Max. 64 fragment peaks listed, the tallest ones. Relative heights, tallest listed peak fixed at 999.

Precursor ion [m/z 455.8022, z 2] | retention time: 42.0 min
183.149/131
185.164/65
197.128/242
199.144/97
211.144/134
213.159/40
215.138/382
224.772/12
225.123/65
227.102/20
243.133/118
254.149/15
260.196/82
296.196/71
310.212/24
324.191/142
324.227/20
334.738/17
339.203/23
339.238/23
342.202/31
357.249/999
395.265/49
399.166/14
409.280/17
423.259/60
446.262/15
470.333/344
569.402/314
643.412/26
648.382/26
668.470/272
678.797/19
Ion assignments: 260.196 is y2 +IK | 357.249 is y3 +P | 470.333 is y4 +I | 569.402 is y5 +V | 668.470 is y6 +V | 334.738 is y6(2+) | 243.133 is b2 +EL | 342.202 is b3 +V | 339.238 is y3-H2O | 225.123 is b2-H2O | 324.191 is b3-H2O | 423.259 is b4-H2O | 215.138 is a2 | 183.149 is IP-CO internal | 185.164 is LV-CO internal | 199.144 is VV internal | 211.144 is IP internal | 213.159 is LV internal | 310.212 is VIP internal | 324.227 is IPI internal | 409.280 is VVIP internal
Putative peptide: ELVVIPIK - 0.99
Modified residues: none | Monoisotopic mass: 909.5899 Da | Share of listed intensity explained: 86% | Cleavages seen: 5 of 7 | Source protein: Heat shock protein 70-like protein (CTHT_0015230, G0S1X9) | Measured neutral mass: 909.590 Da | Order taken from the database: E1-L2, I7-K8

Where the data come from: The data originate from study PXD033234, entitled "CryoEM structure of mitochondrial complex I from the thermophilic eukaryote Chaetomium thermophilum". In terms of species, the sample is from Thermochaetoides thermophila. Experimental condition: material: purified mitochondrial complex I. Peptides were produced with trypsin as the protease. Fragment spectra were generated by HCD and measured on Orbitrap Fusion Lumos.